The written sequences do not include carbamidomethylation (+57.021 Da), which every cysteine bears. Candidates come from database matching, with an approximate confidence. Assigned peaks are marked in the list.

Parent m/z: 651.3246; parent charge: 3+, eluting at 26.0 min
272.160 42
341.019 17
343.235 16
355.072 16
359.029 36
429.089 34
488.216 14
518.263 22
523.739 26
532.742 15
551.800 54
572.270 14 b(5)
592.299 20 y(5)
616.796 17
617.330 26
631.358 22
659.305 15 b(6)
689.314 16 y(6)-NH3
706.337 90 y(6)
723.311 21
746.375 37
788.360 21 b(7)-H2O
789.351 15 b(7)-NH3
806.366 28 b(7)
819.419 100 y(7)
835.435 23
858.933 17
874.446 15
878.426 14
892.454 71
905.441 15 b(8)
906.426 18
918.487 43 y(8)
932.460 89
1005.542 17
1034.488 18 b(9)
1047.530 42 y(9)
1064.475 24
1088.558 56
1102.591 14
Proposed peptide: VQQESSFVEVLNQETSK
Assignment confidence: 0.99
PTMs: none | Elemental formula: C83H134N22O32 | Calculated mass: 1950.9535 Da | Share of listed intensity explained: 36% | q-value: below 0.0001 | Protein match: AAA family ATPase (HNV28_35755, A0A7Y4IRY4) | Protein positions: 12-28 | Neutral mass: 1950.952 Da

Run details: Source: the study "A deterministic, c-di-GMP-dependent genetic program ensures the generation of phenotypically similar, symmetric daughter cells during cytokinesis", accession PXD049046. The analysed material came from Myxococcus xanthus. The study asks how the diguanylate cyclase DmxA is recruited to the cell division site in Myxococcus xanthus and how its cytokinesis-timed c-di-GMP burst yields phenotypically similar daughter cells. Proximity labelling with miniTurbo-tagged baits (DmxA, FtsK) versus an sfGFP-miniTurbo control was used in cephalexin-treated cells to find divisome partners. Experimental condition: material: cells; treatment: biotin 100 µM and cephalexin 35 µg/ml; time: 4 h; medium: 1% CTT liquid medium; extract: streptavidin enrichment of biotinylated proteins, on-bead tryptic digest. enzyme=trypsin. MS instrument: Orbitrap Exploris 480 | fragmentation: HCD.